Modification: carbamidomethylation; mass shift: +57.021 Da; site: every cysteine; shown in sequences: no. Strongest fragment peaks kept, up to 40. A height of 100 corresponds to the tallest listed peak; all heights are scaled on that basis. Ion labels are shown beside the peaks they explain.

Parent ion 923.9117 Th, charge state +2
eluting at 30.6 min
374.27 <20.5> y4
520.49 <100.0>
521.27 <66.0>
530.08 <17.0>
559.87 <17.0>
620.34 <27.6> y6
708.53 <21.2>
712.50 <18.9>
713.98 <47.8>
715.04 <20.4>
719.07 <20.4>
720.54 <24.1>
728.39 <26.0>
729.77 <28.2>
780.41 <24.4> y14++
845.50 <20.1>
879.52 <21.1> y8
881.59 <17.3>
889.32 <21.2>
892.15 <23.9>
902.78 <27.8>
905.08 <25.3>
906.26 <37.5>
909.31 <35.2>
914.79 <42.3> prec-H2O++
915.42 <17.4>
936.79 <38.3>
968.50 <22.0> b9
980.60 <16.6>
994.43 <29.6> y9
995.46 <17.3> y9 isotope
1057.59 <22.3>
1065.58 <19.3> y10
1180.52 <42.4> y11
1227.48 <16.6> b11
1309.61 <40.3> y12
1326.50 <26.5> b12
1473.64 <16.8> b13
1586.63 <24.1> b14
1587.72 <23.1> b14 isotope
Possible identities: {"SSLSYEDADCVVM[Oxidation]IGGK": "99%"}
Modified residues: oxidation on M13
Molecular formula: C76H123N19O30S2
Monoisotopic mass: 1845.8125 Da
Error: -2.0 ppm
Matched intensity: 37%
Bond coverage: 10 of 16
Source protein: Macrophage mannose receptor 1 (MRC1, A0A3Q2KUR5)
Position in protein: 1041-1057
Taxon: Equus caballus
Precursor neutral mass: 1845.809 Da

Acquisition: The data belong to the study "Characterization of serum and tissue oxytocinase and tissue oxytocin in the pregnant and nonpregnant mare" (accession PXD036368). The sample was prepared from Equus caballus. The protease used was trypsin. Instrument for these spectra: Orbitrap Fusion. Fragment m/z values are accurate only to about 0.5.